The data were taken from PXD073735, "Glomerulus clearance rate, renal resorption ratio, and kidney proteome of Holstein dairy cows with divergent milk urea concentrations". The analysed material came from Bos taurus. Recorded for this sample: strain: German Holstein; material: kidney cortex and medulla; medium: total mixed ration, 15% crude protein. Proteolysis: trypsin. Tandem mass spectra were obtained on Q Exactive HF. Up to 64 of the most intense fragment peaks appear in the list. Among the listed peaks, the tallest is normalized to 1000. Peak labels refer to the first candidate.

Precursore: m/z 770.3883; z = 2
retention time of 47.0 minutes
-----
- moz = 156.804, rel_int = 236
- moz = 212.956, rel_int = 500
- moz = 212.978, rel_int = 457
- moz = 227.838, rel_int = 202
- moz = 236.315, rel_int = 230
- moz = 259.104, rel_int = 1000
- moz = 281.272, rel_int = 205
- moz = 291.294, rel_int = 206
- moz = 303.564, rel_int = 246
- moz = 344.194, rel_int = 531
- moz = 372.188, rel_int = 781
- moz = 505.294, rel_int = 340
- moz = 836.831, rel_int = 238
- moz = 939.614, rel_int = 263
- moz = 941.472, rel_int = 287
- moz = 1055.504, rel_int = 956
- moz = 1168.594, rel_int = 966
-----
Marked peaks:
y5: 505.294
y9: 941.472
y10: 1055.504
y11: 1168.594
b3: 259.104
b4: 372.188
a4: 344.194
Proposed peptides:
- SGNIINM(+31.99)SSVASSIK (confidence 40%)
Observed mass: 1538.762 Da